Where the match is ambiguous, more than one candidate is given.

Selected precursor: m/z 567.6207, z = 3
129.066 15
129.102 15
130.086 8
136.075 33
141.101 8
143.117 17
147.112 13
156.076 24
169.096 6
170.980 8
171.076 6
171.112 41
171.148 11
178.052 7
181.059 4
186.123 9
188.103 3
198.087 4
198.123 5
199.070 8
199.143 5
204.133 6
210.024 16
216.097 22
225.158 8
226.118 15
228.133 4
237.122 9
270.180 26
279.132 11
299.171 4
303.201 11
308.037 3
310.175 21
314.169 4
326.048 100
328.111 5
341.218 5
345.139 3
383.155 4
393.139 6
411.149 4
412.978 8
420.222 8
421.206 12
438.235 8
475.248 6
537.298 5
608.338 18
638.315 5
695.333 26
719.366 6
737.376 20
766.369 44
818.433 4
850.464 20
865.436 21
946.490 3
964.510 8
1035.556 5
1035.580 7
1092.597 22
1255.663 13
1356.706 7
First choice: TNETYGK[+57.0215]LEAVQYK
Confidence in the match: 90%
Elemental formula: C75H117N19O26 | Precursor mass error: -0.8 ppm | Cleavages seen: 12 of 13 | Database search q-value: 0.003 | From protein: Cystatin-A (CSTA, P01040) | Location: 31-44 | Measured neutral mass: 1699.840 Da | Residues whose order the peaks leave open: T1-N2
Peak assignments:
- 129.102: y1-H2O+
- 130.086: y1-NH3+
- 136.075: imm Y
- 147.112: y1+
- 188.103: a2+
- 198.087: b2-H2O+
- 199.070: b2-NH3+
- 216.097: b2+
- 299.171: AVQ internal
- 310.175: y2+
- 314.169: LEA internal
- 328.111: b3-NH3+
- 345.139: b3+
- 420.222: y3-H2O+
- 421.206: y3-NH3+
- 438.235: y3+
- 537.298: y4+
- 608.338: y5+
- 719.366: y6-H2O+
- 737.376: y6+
- 850.464: y7+
- 1035.580: y8+
- 1092.597: y9+
- 1255.663: y10+
- 1356.706: y11+

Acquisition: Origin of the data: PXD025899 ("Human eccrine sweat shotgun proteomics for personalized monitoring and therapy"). Sample from Homo sapiens. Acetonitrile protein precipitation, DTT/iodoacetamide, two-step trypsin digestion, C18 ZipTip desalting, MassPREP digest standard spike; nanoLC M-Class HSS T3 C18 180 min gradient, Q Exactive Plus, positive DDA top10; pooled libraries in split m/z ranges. Conditions of this sample: material: eccrine sweat; clinical group: healthy. The sample was digested using trypsin. Spectrometer: Q Exactive Plus. Fragment m/z values are singly charged equivalents where a charge could be assigned, and as recorded otherwise.